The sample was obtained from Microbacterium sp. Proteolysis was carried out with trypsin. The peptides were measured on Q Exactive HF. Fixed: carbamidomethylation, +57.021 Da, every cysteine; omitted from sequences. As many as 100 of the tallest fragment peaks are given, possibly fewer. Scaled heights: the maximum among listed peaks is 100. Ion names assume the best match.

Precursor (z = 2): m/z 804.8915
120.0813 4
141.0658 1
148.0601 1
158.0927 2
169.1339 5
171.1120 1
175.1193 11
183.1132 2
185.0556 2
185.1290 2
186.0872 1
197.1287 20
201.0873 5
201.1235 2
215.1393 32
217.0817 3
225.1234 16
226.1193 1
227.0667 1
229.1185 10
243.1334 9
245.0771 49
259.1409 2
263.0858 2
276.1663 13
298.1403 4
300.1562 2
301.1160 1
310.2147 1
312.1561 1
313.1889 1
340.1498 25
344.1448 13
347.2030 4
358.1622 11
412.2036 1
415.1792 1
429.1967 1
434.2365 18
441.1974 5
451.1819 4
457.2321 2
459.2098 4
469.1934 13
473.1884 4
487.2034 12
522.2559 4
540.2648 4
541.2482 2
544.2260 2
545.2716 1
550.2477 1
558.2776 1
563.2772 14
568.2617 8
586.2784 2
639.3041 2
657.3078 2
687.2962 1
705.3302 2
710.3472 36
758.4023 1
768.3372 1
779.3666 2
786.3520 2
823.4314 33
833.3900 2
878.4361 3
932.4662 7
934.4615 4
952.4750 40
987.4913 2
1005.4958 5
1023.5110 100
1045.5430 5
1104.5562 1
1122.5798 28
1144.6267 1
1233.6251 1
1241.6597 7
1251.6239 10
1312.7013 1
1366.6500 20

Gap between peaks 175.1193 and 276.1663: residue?
Here the gap is 101.0470, a match for threonine (T) with its residue mass of 101.0477.

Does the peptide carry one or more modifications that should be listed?
No, none.

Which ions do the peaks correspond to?
y1+ +R = 175.1193; y2+ +T = 276.1663; y3+ +A = 347.2030; y4+ +S = 434.2365; y5+ +E = 563.2772; y6+ +F = 710.3472; y7+ +L = 823.4314; y8+ +E = 952.4750; y9+ +A = 1023.5110; y10+ +V = 1122.5798; y11+ +E = 1251.6239; y12+ +D = 1366.6500; b2+ +EL = 243.1334; b3+ +D = 358.1622; b4+ +E = 487.2034; b6+ +VA = 657.3078; b7+ +E = 786.3520; y1-NH3+ = 158.0927; y2-NH3+ = 259.1409; y5-H2O+ = 545.2716; y8-H2O+ = 934.4615; y9-H2O+ = 1005.4958; b2-H2O+ = 225.1234; b3-H2O+ = 340.1498; b4-H2O+ = 469.1934; b5-H2O+ = 568.2617; b6-H2O+ = 639.3041; b7-H2O+ = 768.3372; a2+ = 215.1393; a4+ = 459.2098; int VA = 171.1120; int AE = 201.0873; int LD-CO = 201.1235; int ES = 217.0817; int DE-H2O = 227.0667; int LD = 229.1185; int DE = 245.0771; int EVA = 300.1562; int DEV = 344.1448; int DEVA = 415.1792; int EVAE = 429.1967; int LDEV = 457.2321; Imm-F = 120.0813

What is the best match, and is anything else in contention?
ELDEVAELFESATR
How sure: 99%

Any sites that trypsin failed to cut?
The peptide contains none.

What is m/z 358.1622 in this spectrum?
The peak at m/z 358.1622 comes from b3+, that is, the first 3 residues (ELD), charge 1+.

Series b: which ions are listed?
b2, b3, b4, b6 and b7.